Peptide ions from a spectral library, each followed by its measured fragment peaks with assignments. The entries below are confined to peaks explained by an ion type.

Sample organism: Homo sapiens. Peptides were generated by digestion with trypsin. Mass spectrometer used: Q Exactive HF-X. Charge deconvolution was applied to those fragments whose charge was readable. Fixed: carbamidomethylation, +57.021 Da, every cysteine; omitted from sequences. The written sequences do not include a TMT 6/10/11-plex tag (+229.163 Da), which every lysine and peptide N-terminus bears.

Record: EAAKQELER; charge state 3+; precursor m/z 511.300
102.055[0.027] (imm(E))
112.087[0.036] (imm(R-NH3))
158.092[0.066] (y_1-NH3)
175.119[0.292] (y_1)
230.170[0.218] (whole tag)
331.217[0.019] (a_1)
359.213[0.021] (b_1)
417.245[0.032] (y_3)
430.251[0.019] (b_2)
679.393[0.059] (b_8 2+)
858.545[0.060] (b_4)
958.611[0.017] (a_5)
986.603[0.052] (b_5)
1087.652[0.045] (a_6)
1115.647[0.146] (b_6)
1173.680[0.048] (y_8)
1228.729[0.065] (b_7)
1531.886[1.000] (precursor)
P(correct): 0.99

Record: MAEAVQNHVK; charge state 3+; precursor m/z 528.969
101.071[0.147] (imm(Q))
110.071[0.965] (imm(H))
201.087[0.034] (internal AE)
209.140[0.077] (internal HV-CO)
224.114[0.053] (internal NH-CO)
230.170[0.429] (whole tag)
237.134[0.044] (internal HV)
252.109[0.071] (internal NH)
333.215[0.041] (a_1)
361.210[0.113] (b_1)
376.275[1.000] (y_1)
432.248[0.136] (b_2)
475.344[0.794] (y_2)
561.290[0.575] (b_3)
612.403[0.412] (y_3)
632.327[0.994] (b_4)
703.400[0.083] (a_5)
709.419[0.117] (y_4-NH3)
726.446[0.145] (y_4)
731.395[0.498] (b_5)
837.477[0.148] (y_5-NH3)
854.506[0.035] (y_5)
859.454[0.253] (b_6)
973.496[0.199] (b_7)
1082.560[0.064] (a_8)
1093.530[0.055] (b_8-NH3)
1110.556[0.041] (b_8)
1207.657[0.096] (y_9-NH3)
1584.891[0.075] (precursor)
P(correct): 0.99

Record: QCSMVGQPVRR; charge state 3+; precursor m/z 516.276
101.071[0.111] (imm(Q))
104.053[0.137] (imm(M))
112.087[0.111] (imm(R-NH3))
158.092[0.062] (y_1-NH3)
175.119[0.567] (y_1)
230.170[0.448] (whole tag)
353.230[0.054] (internal PVR)
356.715[0.049] (y_6 2+)
358.229[0.108] (b_1)
510.315[0.325] (y_4-NH3)
518.259[0.162] (b_2)
527.341[0.317] (y_4)
577.297[0.108] (a_3)
587.282[0.077] (b_3-H2O)
605.292[0.486] (b_3)
695.393[0.048] (y_6-NH3)
708.337[0.107] (a_4)
712.423[0.089] (y_6)
736.332[0.404] (b_4)
794.464[0.077] (y_7-NH3)
811.490[0.060] (y_7)
835.401[0.068] (b_5)
892.422[0.097] (b_6)
1020.481[0.037] (b_7)
1029.562[0.043] (y_9)
1172.568[0.038] (y_10-NH3)
1189.593[0.057] (y_10)
1372.691[0.053] (b_10)
1546.816[1.000] (precursor)
P(correct): 0.99

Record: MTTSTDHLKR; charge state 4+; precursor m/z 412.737
110.071[0.363] (imm(H))
112.087[0.072] (imm(R-NH3))
158.092[0.091] (y_1-NH3)
175.119[0.532] (y_1)
230.170[0.745] (whole tag)
333.215[0.184] (a_1)
361.210[0.458] (b_1)
434.262[0.061] (a_2)
444.248[0.208] (b_2-H2O)
462.258[0.340] (b_2)
515.350[0.071] (y_2-NH3)
532.377[0.078] (y_2)
545.295[0.118] (b_3-H2O)
563.305[0.102] (b_3)
645.460[0.154] (y_3)
765.493[0.072] (y_4-NH3)
782.519[1.000] (y_4)
897.546[0.236] (y_5)
981.576[0.042] (y_6-NH3)
998.594[0.330] (y_6)
1085.626[0.441] (y_7)
1186.672[0.062] (y_8)
P(correct): 0.99